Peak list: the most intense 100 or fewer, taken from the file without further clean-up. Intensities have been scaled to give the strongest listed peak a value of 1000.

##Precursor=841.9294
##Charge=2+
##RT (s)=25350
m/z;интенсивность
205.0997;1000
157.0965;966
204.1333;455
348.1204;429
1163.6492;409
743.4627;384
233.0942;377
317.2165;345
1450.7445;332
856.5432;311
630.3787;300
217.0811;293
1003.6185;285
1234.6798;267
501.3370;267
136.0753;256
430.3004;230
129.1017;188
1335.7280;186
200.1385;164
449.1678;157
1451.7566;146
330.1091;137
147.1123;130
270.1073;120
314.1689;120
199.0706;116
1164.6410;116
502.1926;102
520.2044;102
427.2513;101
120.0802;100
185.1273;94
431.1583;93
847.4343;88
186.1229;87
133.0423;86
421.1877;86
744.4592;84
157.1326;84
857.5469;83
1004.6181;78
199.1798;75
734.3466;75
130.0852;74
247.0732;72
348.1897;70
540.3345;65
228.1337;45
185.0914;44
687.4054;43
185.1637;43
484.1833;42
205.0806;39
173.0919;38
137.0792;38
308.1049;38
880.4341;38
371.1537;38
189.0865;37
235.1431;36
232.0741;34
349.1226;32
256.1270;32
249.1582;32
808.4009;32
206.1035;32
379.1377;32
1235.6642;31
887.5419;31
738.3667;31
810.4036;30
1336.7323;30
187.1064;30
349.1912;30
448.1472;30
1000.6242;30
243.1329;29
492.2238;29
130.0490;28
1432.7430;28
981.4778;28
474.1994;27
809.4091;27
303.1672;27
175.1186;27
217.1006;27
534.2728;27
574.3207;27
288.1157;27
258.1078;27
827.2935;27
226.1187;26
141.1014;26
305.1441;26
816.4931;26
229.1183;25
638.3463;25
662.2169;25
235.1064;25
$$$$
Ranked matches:
1. TMDTAC(cam)FIIEALLGK (99%)
Modified residues: carbamidomethylation on C6
Error: +1.4 ppm
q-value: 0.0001
Protein match: Arginase (TRIADDRAFT_52723, B3RJY7)
Residues whose order the peaks leave open: T1-M2
Annotated peaks:
205.0997 a2
204.1333 y2
348.1204 b3
1163.6492 y10
743.4627 y7
233.0942 b2
317.2165 y3
1450.7445 y13
856.5432 y8
630.3787 y6
217.0811 int DT
1003.6185 y9
1234.6798 y11
501.3370 y5
430.3004 y4
129.1017 y1-H2O
1335.7280 y12
449.1678 b4
1451.7566 y13 13C
330.1091 b3-H2O
147.1123 y1
270.1073 int DTA-H2O
314.1689 int IEA
199.0706 int DT-H2O
502.1926 b5-H2O
520.2044 b5
427.2513 int IIEA
120.0802 Imm-F
185.1273 int AL
431.1583 b4-H2O
186.1229 y2-H2O
133.0423 Imm-C(cam)
421.1877 int C(cam)FI
744.4592 y7 13C
157.1326 int AL-CO
857.5469 y8 13C
1004.6181 y9 13C
130.0852 y1-NH3
247.0732 int MD
173.0919 int TA
308.1049 int C(cam)F
189.0865 int DT-CO
232.0741 int AC(cam)
349.1226 b3 13C
206.1035 a2 13C
1336.7323 y12 13C
187.1064 y2-NH3
448.1472 int DTAC(cam)
243.1329 int IE
492.2238 int AC(cam)FI
1432.7430 y13-H2O
534.2728 int C(cam)FII
288.1157 int DTA

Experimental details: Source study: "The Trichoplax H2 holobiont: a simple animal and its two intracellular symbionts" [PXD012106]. Sample source (organism): Trichoplax sp. H2. Proteolytic enzyme: trypsin. Data were collected with HCD fragmentation on Q Exactive.